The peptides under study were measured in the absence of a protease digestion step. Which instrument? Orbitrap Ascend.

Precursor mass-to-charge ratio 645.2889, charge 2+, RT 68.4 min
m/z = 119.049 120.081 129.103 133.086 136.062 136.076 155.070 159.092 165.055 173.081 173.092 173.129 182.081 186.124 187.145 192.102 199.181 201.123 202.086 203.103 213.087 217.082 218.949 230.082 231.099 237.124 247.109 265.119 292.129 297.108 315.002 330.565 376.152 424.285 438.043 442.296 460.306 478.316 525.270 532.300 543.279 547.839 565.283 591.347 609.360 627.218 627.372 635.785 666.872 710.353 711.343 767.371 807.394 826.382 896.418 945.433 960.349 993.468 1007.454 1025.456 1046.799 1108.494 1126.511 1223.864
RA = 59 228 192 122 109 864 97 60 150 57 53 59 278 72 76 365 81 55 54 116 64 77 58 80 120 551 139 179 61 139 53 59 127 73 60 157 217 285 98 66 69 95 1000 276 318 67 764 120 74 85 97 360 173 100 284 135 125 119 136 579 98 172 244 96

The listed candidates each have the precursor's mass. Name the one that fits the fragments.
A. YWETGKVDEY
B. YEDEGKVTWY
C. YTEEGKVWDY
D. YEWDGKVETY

Chosen: C (YTEEGKVWDY).

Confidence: 99%
Ion assignments:
ion	m/z
y1	182.081
y2	297.108
y5	710.353
y6	767.371
y7	896.418
y8	1025.456
y9	1126.511
b2	265.119
b7	807.394
b8	993.468
b9	1108.494
y8-18	1007.454
b2-18	247.109
b3-18	376.152
a2	237.124
imm. Y	136.076
imm. W	159.092